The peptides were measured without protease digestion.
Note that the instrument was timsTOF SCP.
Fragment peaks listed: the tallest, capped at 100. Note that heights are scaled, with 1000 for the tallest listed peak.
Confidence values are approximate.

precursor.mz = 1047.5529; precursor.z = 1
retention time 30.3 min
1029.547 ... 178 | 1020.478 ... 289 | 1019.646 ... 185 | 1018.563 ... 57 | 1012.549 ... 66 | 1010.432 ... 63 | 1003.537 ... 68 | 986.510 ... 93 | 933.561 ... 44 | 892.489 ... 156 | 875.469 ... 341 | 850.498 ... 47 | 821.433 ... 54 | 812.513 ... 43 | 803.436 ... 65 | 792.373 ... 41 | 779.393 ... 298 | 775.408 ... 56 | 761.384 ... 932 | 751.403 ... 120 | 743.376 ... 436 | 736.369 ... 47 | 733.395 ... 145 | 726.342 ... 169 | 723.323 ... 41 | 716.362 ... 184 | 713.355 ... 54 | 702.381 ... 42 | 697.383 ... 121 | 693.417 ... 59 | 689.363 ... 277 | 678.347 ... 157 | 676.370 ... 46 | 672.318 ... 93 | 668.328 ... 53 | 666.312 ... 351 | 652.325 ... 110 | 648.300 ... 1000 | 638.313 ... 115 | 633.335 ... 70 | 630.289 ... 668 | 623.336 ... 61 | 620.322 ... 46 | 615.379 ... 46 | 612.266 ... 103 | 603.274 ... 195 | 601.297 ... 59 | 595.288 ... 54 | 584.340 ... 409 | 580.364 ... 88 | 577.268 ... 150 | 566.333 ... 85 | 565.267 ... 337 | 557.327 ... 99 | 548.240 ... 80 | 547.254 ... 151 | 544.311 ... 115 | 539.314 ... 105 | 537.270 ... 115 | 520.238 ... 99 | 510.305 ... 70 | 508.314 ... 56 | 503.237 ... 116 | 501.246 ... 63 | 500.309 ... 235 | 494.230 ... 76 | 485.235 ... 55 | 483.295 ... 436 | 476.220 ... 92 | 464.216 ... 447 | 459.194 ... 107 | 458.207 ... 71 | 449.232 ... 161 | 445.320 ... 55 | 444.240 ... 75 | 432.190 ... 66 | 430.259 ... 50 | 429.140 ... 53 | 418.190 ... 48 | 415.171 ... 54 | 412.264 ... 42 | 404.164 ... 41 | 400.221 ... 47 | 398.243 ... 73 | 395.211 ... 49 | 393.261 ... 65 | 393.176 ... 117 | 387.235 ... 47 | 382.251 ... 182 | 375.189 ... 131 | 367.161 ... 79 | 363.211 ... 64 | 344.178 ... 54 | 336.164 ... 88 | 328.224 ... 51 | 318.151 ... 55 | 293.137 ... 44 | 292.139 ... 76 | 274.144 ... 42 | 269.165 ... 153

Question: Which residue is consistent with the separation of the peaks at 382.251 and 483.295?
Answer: Measured gap 101.044 versus residue mass 101.048: a match to threonine (T).

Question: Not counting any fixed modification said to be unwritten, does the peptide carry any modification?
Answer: No.

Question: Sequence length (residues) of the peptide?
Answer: Its length is 9 residues.

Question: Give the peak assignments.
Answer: y2 269.165, y3 382.251, y4 483.295, y5 584.340, y7 875.469, b3 336.164, b4 464.216, b5 565.267, b6 666.312, b7 779.393, b8 892.489, y5-18 566.333, b5-18 547.254, b5-17 548.240, b6-18 648.300, b7-18 761.384, a5 537.270, a6 638.313, a7 751.403, parent-18 1029.547, TLL internal 328.224, TYQ internal 393.176, TYQT internal 494.230

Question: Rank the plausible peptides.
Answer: ATYQTTLLH
Certainty: confident, 99%

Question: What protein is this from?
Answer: Islet cell autoantigen 1 (ICA1, Q05084), residues 232 to 240.

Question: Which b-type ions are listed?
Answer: b3, b4, b5, b6, b7 and b8.

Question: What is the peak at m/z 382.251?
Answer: The signal at m/z 382.251 is annotated y3: the last 3 residues (LLH), charge 1+.